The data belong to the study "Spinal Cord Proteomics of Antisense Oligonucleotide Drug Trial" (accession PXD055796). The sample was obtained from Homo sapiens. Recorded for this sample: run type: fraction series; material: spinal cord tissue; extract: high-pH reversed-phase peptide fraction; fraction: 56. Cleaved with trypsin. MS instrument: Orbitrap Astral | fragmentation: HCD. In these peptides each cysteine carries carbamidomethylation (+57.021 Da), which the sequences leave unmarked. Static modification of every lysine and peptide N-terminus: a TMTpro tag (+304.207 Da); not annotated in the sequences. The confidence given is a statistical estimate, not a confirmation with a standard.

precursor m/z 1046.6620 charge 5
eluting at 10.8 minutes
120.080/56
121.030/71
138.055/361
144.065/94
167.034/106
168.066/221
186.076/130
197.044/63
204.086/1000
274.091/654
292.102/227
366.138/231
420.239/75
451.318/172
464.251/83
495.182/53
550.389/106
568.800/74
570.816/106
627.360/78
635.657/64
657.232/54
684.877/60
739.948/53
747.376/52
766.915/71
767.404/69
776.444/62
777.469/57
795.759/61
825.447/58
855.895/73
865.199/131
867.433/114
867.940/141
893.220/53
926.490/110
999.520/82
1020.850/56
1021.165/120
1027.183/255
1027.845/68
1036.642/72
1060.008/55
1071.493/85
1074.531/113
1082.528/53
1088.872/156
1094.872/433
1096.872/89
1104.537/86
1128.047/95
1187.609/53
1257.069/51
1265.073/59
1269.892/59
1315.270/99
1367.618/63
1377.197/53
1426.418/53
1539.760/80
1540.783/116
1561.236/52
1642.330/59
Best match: no confident match